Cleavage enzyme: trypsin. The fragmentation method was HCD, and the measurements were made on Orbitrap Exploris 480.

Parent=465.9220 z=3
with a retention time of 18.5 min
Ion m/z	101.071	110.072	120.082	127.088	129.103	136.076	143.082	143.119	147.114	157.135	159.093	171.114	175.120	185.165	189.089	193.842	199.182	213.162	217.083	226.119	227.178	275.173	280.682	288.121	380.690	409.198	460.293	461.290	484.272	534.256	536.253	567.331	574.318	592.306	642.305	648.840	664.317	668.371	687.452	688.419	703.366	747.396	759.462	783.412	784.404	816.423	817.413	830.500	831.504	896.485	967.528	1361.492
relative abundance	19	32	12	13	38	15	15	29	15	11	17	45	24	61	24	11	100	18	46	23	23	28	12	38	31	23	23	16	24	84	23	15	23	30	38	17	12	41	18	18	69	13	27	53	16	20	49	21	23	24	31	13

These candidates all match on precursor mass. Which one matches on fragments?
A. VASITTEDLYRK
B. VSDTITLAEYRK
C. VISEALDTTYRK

C, VISEALDTTYRK.

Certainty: 99%
Matched peaks: y1-H2O (129.103) | Imm-Y (136.076) | y1 (147.114) | a2 (185.165) | b2 (213.162) | internal-SEA (288.121) | y8++ (484.272) | y4 (567.331) | y10++ (592.306) | y11++ (648.840) | y5 (668.371) | y6 (783.412) | y7 (896.485) | y8 (967.528)